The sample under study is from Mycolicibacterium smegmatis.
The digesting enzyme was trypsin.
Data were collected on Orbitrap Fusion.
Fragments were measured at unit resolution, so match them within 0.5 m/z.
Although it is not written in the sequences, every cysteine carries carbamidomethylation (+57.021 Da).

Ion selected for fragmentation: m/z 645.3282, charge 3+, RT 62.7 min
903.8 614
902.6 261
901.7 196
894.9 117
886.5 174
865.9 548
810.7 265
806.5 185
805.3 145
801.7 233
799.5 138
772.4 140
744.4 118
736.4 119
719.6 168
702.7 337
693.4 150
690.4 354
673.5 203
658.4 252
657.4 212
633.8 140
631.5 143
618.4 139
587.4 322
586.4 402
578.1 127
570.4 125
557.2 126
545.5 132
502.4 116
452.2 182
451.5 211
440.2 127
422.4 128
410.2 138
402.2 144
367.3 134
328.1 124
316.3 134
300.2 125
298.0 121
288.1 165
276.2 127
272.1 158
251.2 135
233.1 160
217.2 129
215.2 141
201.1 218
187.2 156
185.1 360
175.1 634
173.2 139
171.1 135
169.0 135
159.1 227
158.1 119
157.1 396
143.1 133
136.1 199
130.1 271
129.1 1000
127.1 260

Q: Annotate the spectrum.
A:
* 157.1 = y1-H2O
* 159.1 = imm(W)
* 175.1 = y1
* 316.3 = y5^2+
* 631.5 = y5
* 702.7 = y11^2+
* 744.4 = y6
* 810.7 = y13^2+
* 903.8 = y14^2+

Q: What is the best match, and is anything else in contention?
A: KWTDRWEMGLLSQQR (99%)

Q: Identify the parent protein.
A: D-isomer specific 2-hydroxyacid dehydrogenase, NAD-binding (MSMEG_3422, A0QXT8), residues 153 to 167.

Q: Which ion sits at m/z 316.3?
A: The ion observed at m/z 316.3 is y5^2+. It represents the last 5 residues (LSQQR), charge 2+.

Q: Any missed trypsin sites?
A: 2 found, after K1 and R5.

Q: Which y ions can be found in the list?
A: y1, y5, y6, y11, y13 and y14.